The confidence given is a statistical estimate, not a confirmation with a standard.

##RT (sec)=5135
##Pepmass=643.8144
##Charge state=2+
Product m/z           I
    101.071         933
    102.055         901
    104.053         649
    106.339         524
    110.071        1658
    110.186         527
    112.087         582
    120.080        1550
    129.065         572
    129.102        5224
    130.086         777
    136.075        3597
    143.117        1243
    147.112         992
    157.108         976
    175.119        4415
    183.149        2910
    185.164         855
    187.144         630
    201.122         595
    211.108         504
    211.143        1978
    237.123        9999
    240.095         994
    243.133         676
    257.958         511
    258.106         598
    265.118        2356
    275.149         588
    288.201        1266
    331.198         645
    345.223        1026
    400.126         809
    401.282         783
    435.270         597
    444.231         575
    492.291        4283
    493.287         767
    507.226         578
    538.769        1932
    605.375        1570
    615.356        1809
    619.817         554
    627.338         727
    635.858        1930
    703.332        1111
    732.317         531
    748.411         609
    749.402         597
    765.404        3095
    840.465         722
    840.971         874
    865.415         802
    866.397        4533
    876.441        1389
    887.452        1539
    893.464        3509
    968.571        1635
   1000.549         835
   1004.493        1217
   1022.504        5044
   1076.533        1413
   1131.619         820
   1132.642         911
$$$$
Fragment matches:
a2: 237.123
y8: 1022.504
y1: 175.119
y4: 492.291
imm Y: 136.075
y7: 893.464
y6: 765.404
b2: 265.118
y5: 605.375
imm F: 120.080
y7-NH3: 876.441
y2: 288.201
y8-H2O: 1004.493
internal-EQ-H2O: 240.095
y1-H2O: 157.108
imm Q: 101.071
imm E: 102.055
internal-EQ: 258.106
y3: 435.270
imm R-NH3: 112.087
Top hit: TYEQC(cam)IGFLR (prob. 99%)
Formula: C57H87N15O17S
Matched intensity: 49%
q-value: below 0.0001
Protein: RNA helicase (BATR1942_21115, A0ABM5M4F1)
Position in protein: 541-550
Taxon: Bacillus atrophaeus
Neutral mass: 1285.614 Da
Residues the ladder does not order: T1-Y2

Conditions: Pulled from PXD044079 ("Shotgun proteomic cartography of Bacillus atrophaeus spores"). Biological source: Bacillus atrophaeus ATCC 9372. Sample conditions: strain: ATCC 9372; material: spores; extract: SDS-PAGE single band, trypsin digest. Protease for the digest: trypsin. The experiment used Q Exactive HF as its mass spectrometer.